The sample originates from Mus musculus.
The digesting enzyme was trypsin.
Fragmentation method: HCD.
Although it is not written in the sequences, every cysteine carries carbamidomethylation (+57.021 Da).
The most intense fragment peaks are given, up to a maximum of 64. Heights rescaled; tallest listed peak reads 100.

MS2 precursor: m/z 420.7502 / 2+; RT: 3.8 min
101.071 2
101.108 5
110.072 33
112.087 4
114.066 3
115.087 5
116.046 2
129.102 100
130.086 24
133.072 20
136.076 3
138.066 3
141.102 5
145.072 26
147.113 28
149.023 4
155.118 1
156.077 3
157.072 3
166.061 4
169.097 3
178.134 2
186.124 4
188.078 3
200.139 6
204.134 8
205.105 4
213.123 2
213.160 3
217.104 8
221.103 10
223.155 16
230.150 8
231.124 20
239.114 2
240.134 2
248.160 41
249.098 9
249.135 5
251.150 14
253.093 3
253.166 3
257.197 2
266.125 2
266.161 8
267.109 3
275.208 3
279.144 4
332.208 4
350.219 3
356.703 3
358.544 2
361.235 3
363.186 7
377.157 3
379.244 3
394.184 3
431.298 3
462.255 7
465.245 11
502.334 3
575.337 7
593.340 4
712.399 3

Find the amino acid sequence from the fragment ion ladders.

The neutral mass of the precursor (m/z 420.7502, 2+) is 839.486 Da.

Reading the y ions from the C-terminus, with water plus a proton (19.018) as the start:
y1 147.113: +128.095 = K
y2 248.160: +101.047 = T
y3 363.186: +115.026 = D
y4 462.255: +99.069 = V
y5 575.337: +113.082 = L/I
y6 712.399: +137.062 = H
Last y ion to whole peptide (MH+): 128.09 = K

b series, read from the N-terminus, beginning at a proton (1.007):
b2 266.161: +265.154 = a gap that could be H + K
b3 379.244: +113.083 = L/I
b5 593.340: +214.096 = a gap that could be D + V
Final b -> MH+ less water: 229.14 = a gap that could be K + T

The matching sequence is KHIVDTK, which has a calculated mass of 839.487 Da. The masses do not tell L from I, so that choice is not read from the ladders.

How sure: 99%
Matched peaks: 147.113 is y1; 248.160 is y2; 363.186 is y3; 462.255 is y4; 575.337 is y5; 712.399 is y6; 356.703 is y6 2+; 266.161 is b2; 379.244 is b3; 593.340 is b5; 129.102 is y1-H2O; 130.086 is y1-NH3; 230.150 is y2-H2O; 249.135 is b2-NH3; 361.235 is b3-H2O; 101.108 is a1; 350.219 is internal HIV; 465.245 is internal HIVD; 110.072 is imm H